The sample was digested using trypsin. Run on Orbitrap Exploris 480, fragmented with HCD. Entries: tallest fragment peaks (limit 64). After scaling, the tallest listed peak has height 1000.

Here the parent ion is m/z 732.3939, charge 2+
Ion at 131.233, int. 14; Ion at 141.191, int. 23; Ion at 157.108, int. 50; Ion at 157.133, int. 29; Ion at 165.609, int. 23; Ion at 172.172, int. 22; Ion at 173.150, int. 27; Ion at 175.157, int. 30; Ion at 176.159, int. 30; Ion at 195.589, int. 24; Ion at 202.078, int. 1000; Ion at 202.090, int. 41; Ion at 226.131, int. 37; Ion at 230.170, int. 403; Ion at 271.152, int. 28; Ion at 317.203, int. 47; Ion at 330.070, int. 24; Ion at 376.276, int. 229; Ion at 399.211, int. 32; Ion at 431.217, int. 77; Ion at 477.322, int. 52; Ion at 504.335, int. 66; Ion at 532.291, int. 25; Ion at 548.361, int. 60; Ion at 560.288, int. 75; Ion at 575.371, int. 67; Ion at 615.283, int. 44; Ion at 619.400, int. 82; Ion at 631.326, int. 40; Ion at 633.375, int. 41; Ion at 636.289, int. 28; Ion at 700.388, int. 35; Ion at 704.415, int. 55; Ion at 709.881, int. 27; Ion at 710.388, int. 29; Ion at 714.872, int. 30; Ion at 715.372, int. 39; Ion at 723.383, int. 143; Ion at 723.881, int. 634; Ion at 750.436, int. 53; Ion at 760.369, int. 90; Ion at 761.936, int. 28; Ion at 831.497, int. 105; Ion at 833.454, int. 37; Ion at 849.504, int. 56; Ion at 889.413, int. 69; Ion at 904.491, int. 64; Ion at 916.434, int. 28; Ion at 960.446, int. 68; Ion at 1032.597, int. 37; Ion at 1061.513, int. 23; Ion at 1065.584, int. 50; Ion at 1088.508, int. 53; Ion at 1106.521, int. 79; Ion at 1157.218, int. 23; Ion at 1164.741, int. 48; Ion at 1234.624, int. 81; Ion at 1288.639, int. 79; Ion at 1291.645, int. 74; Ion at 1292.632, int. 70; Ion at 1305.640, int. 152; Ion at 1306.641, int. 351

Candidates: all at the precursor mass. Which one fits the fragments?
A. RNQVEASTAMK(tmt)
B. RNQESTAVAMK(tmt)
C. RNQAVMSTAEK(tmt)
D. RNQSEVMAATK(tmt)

It's D: RNQSEVMAATK(tmt).

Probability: 99%
Interpreted peaks: 376.28 = y_1, 477.32 = y_2, 548.36 = y_3, 619.40 = y_4, 750.44 = y_5, 849.50 = y_6, 1065.58 = y_8, 271.15 = b_2, 399.21 = b_3, 615.28 = b_5, 916.43 = b_8, 1088.51 = b_10, 831.50 = y_6-H2O, 723.38 = p-H2O 2+, 723.88 = p-NH3 2+, 230.17 = cleaved tag